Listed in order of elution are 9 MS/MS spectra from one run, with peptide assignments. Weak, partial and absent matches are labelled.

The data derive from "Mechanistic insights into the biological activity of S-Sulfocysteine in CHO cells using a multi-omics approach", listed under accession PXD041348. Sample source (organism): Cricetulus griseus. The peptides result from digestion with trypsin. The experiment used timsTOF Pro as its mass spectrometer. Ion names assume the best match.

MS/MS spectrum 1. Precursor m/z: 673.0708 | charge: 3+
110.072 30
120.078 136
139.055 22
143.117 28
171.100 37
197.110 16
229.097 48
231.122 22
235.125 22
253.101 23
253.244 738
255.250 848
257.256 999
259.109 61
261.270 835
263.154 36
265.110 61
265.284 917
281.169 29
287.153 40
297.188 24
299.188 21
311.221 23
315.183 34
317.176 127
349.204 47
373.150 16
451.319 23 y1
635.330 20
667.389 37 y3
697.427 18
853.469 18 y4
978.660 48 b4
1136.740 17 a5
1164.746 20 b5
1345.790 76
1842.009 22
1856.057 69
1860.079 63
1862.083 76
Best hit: [+304.2071]-K[+304.2071]GIAWWTDK[+304.2071]
ID confidence: 0.55
Next best: another sequence or form (0.45)
Neutral mass: 2016.191 Da

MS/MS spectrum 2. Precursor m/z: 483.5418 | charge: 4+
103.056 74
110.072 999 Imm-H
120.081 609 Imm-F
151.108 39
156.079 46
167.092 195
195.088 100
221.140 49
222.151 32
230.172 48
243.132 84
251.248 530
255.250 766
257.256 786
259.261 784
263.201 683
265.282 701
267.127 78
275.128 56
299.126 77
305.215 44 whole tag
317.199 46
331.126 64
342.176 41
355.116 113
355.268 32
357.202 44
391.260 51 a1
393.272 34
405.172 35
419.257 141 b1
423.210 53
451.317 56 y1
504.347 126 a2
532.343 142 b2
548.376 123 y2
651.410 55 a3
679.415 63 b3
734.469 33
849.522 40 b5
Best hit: [+304.2071]-NLFIGHFHIPK[+304.2071]
ID confidence: 0.70
Next best: another sequence or form (0.30)
Neutral mass: 1930.138 Da

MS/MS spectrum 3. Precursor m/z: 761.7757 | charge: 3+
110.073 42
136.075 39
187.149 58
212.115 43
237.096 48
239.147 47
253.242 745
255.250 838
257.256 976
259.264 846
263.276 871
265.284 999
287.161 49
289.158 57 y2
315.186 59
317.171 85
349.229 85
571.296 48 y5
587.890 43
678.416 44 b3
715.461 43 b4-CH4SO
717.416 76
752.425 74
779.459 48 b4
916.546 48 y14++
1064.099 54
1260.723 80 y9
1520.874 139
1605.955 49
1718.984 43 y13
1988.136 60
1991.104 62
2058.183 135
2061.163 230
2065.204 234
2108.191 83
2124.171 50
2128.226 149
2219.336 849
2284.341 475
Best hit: [+304.2071]-M[+15.9949]LITIMGTVK[+304.2071]PNANR
ID confidence: 0.90
Error: -2.1 ppm
Neutral mass: 2282.305 Da

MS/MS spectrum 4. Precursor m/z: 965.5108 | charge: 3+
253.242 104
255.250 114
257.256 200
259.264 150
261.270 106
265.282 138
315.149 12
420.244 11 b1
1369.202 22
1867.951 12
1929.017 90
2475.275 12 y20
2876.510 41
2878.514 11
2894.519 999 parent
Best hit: [+304.2071]-DVGGIVLANAC[+57.0215]GPC[+57.0215]IGQWDRK[+304.2071]
ID confidence: 0.60
Next best: another sequence or form (0.40)
Neutral mass: 2893.511 Da

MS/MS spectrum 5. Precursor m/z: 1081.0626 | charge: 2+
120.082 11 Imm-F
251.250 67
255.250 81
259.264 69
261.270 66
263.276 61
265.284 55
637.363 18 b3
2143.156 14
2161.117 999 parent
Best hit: [+304.2071]-FNAPGAQQFC[+57.0215]FLLSTR
ID confidence: 0.60
Next best: another sequence or form (0.40)
Neutral mass: 2160.111 Da

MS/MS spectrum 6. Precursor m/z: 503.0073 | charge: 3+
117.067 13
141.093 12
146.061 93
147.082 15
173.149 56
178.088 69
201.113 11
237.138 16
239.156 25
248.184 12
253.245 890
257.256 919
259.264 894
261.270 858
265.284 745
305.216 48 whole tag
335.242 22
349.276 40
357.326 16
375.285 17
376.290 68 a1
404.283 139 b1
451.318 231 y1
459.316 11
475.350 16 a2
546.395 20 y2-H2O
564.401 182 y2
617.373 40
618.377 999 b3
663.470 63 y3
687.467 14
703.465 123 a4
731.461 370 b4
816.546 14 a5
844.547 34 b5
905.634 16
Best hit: [+304.2071]-VVDLLVIK[+304.2071]
ID confidence: 0.95
Error: -2.7 ppm
Neutral mass: 1506.000 Da

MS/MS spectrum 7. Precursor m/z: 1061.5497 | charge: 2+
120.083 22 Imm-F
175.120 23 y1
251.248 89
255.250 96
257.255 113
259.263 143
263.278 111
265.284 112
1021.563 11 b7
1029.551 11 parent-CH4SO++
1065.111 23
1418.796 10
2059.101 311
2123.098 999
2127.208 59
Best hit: [+304.2071]-FGVEQGVDM[+15.9949]VFASFIR
ID confidence: 0.60
Next best: another sequence or form (0.40)
Neutral mass: 2121.085 Da

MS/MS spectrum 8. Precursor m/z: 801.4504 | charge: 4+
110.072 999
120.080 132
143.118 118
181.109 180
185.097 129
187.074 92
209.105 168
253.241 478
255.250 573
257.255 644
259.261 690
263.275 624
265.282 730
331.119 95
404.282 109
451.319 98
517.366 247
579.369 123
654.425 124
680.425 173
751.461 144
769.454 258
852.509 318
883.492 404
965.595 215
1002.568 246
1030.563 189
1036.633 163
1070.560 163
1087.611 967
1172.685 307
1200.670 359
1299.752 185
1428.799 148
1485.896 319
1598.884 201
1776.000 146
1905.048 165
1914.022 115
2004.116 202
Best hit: no peptide assigned
Neutral mass: 3201.772 Da
Several fragments fit a peptide of similar m/z: [+304.2071]-VIHDNFGIVEGLMTTVHAITATQK[+304.2071] [z=4] - 451.319 (y1) | 517.366 (b2) | 654.425 (b3) | 680.425 (y3) | 751.461 (y4) | 769.454 (b4) | 852.509 (y5) | 883.492 (b5) | 965.595 (y6) | 1030.563 (b6) | 1036.633 (y7) | 1200.670 (b8) | 1598.884 (b12) | 1776.000 (y14) | 1905.048 (y15) | 2004.116 (y16)

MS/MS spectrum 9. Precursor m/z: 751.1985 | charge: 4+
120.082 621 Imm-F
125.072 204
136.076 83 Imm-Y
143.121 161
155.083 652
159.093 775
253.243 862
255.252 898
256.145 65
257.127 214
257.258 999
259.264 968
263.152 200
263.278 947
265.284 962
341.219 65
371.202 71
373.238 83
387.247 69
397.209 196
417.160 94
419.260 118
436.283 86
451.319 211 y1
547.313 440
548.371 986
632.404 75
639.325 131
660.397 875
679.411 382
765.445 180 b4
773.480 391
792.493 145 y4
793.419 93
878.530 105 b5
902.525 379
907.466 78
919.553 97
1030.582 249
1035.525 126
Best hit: [+304.2071]-AFLEILHTYQK[+304.2071]EQRNAK[+304.2071]
ID confidence: 0.45
Next best: another sequence or form (0.55)
Neutral mass: 3000.765 Da